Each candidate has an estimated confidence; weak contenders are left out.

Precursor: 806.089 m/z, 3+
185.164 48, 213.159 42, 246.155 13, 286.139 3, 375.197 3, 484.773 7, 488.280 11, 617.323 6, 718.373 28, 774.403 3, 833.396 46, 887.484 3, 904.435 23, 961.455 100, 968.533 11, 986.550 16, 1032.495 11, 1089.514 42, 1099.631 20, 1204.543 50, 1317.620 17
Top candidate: VILSKENTTIIDGAGADTEIEAR
Reliability: almost certain, 99%
Other contenders: none
Modified residues: none; Formula: C102H174N28O39; Monoisotopic mass: 2415.2493 Da; Bond coverage: 14 of 22; Protein: Chaperonin GroEL (groEL, Q88N55); Protein positions: 323-345; Neutral mass: 2415.245 Da; Stretches of unproven order: V1-I2, L3-T9, A22-R23
Ion assignments:
185.164 48 a2, 213.159 42 b2, 246.155 13 y2, 286.139 3 internal IDG, 375.197 3 y3, 484.773 7 b9-H2O 2+, 488.280 11 y4, 617.323 6 y5, 718.373 28 y6, 774.403 3 ?, 833.396 46 y7, 887.484 3 ?, 904.435 23 y8, 961.455 100 y9, 968.533 11 b9-H2O, 986.550 16 b9, 1032.495 11 y10, 1089.514 42 y11, 1099.631 20 b10, 1204.543 50 y12, 1317.620 17 y13

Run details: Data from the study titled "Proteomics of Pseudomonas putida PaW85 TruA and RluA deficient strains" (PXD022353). Organism of origin: Pseudomonas putida KT2440. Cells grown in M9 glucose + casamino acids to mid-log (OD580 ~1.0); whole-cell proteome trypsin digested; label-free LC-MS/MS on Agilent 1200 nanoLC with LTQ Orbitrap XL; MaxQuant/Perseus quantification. Conditions of this sample: strain: PaW85 (KT2440 isogenic); material: whole cells; genotype: rluA deletion; medium: M9 glucose + casamino acids; time: mid-log phase. Digested with trypsin. Analysis was carried out on LTQ Orbitrap XL.